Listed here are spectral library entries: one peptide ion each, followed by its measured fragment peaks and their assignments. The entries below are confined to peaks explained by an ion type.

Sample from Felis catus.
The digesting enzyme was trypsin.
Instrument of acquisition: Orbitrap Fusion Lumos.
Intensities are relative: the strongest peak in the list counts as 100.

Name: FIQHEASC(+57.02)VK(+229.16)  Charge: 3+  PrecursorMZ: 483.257
102.055=2 "immonium E"
110.071=8 "immonium H"
120.080=36 "immonium F"
133.043=12 "immonium C(cam)"
230.170=12 "tag ion"
233.165=26 "a2"
239.114=2 "internal-HE-CO"
248.069=2 "internal-SC(+57.02)"
249.098=14 "internal-HE-H2O"
261.160=4 "b2"
266.124=5 "internal-QH"
267.108=6 "internal-HE"
318.191=1 "y3++"
320.135=3 "internal-HEA-H2O"
328.163=2 "b5++"
338.146=2 "internal-HEA"
359.249=2 "y1-NH3"
363.682=2 "b6++"
376.276=100 "y1"
377.156=2 "internal-QHE-H2O"
379.209=2 "internal-IQH"
389.218=3 "b3"
395.167=5 "internal-QHE"
407.201=2 "b7++"
425.178=2 "internal-HEAS"
466.204=3 "internal-QHEA"
475.344=49 "y2"
498.281=3 "a4"
508.252=3 "internal-IQHE"
526.277=5 "b4"
530.276=5 "y7++"
585.300=10 "y8-H2O++"
585.792=2 "y8-NH3++"
618.348=3 "y3-NH3"
627.324=2 "a5"
635.374=15 "y3"
655.319=13 "b5"
698.360=1 "a6"
704.395=3 "y4-H2O"
722.406=12 "y4"
726.356=13 "b6"
775.434=1 "y5-H2O"
793.442=12 "y5"
795.377=11 "b7-H2O"
813.388=6 "b7"
904.474=3 "y6-H2O"
922.485=11 "y6"
945.423=2 "a8"
955.406=3 "b8-H2O"
973.416=3 "b8"
1059.543=1 "y7"
Confidence: secure, 99%

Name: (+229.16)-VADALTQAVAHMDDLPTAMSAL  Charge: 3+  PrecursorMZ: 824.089
104.053=3 "immonium M"
110.071=5 "immonium H"
132.102=2 "y1"
159.076=4 "internal-SA"
171.113=2 "internal-AV"
181.097=7 "internal-PT-H2O"
199.108=2 "internal-PT"
201.069=3 "internal-MS-H2O"
203.139=2 "y2"
209.103=2 "internal-AH"
219.080=1 "internal-MS"
230.170=4 "tag ion"
252.134=3 "internal-PTA-H2O"
270.145=2 "internal-PTA"
272.106=4 "internal-AMS-H2O"
290.117=2 "internal-AMS"
290.172=1 "y3"
329.239=2 "b1"
400.275=2 "b2"
499.160=4 "internal-HMDD"
515.302=7 "b3"
586.339=6 "b4"
653.869=11 "b11++"
699.423=10 "b5"
719.389=7 "b12++"
776.902=11 "b13++"
782.459=2 "b6-H2O"
785.417=1 "y8-H2O"
800.469=3 "b6"
834.415=100 "b14++"
881.951=4 "b15-H2O++"
890.957=68 "b15++"
910.513=1 "b7-H2O"
928.524=8 "b7"
939.480=2 "b16++"
981.001=18 "b17-H2O++"
990.006=4 "b17++"
999.564=9 "b8"
1016.520=4 "b18-H2O++"
1025.525=2 "b18++"
1098.633=10 "b9"
1125.548=1 "b20-H2O++"
1169.669=16 "b10"
1306.720=2 "b11"
Confidence: secure, 99%

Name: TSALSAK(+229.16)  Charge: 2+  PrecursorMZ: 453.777
157.133=8 "internal-AL-CO"
159.076=2 "internal-SA"
161.092=8 "a2"
171.076=35 "b2-H2O"
173.128=1 "internal-LS-CO"
185.128=3 "internal-AL"
189.087=8 "b2"
201.123=2 "internal-LS"
230.170=10 "tag ion"
242.113=41 "b3-H2O"
254.150=2 "internal-SAL-H2O"
260.124=13 "b3"
272.161=2 "internal-SAL"
315.212=1 "y4-H2O++"
376.275=28 "y1"
447.312=35 "y2"
516.334=4 "y3-H2O"
534.344=100 "y3"
629.417=2 "y4-H2O"
647.428=27 "y4"
700.453=1 "y5-H2O"
718.464=15 "y5"
805.496=1 "y6"
Confidence: secure, 99%

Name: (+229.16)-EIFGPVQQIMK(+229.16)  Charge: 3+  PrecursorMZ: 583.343
101.071=10 "immonium Q"
102.055=12 "immonium E"
120.081=87 "immonium F"
230.170=94 "tag ion"
359.213=19 "b1"
376.276=100 "y1"
472.298=15 "b2"
507.317=81 "y2"
591.370=15 "a3"
619.363=22 "b3"
620.402=30 "y3"
676.387=99 "b4"
748.459=16 "y4"
773.438=13 "b5"
844.514=19 "a6"
872.512=34 "b6"
1000.564=13 "b7"
Confidence: secure, 99%

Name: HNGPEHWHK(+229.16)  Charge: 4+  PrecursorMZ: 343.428
102.055=4 "immonium E"
110.071=88 "immonium H"
159.091=9 "immonium W"
230.170=100 "tag ion"
234.100=2 "b2-H2O"
235.082=4 "b2-NH3"
249.098=18 "internal-EH-H2O"
252.109=16 "b2"
257.171=13 "y2++"
267.109=4 "internal-EH"
291.120=20 "b3-H2O"
292.104=11 "b3-NH3"
296.151=11 "internal-HW-CO"
309.131=22 "b3"
324.144=6 "internal-HW"
336.646=3 "b6++"
341.697=11 "y3-NH3++"
376.276=53 "y1"
513.335=34 "y2"
699.415=7 "y3"
Confidence: secure, 99%

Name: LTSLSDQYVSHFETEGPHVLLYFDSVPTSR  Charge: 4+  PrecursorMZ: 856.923
101.071=11 "immonium Q"
102.055=7 "immonium E"
110.071=30 "immonium H"
120.081=24 "immonium F"
136.076=19 "immonium Y"
173.128=32 "internal-SL-CO"
175.119=17 "y1"
187.144=51 "a2"
197.128=35 "b2-H2O"
201.123=20 "internal-SL"
207.124=12 "internal-PH-CO"
215.139=37 "b2"
225.098=16 "internal-SH"
227.176=6 "internal-LL"
230.629=6 "y4++"
235.119=8 "internal-PH"
244.092=14 "internal-DQ"
262.152=8 "y2"
284.161=47 "b3-H2O"
324.165=6 "internal-VSH"
331.125=20 "internal-SDQ"
372.165=7 "internal-SHF"
397.240=6 "b4-H2O"
443.225=35 "y4-NH3"
460.251=100 "y4"
494.187=7 "internal-SDQY"
559.319=13 "y5"
646.352=83 "y6"
761.380=40 "y7"
908.444=53 "b8"
1006.460=8 "b18-NH3++"
1071.511=98 "y9"
1121.041=8 "b20++"
1166.071=6 "y20++"
1166.572=22 "y10-H2O"
1184.594=62 "y10"
1201.080=9 "y21-NH3++"
1209.587=20 "y21++"
1210.091=39 "y21++ isotope"
1259.127=9 "b22++"
1259.624=21 "b22++ isotope"
1297.678=60 "y11"
1396.740=21 "y12"
1687.872=10 "y15"
Confidence: secure, 99%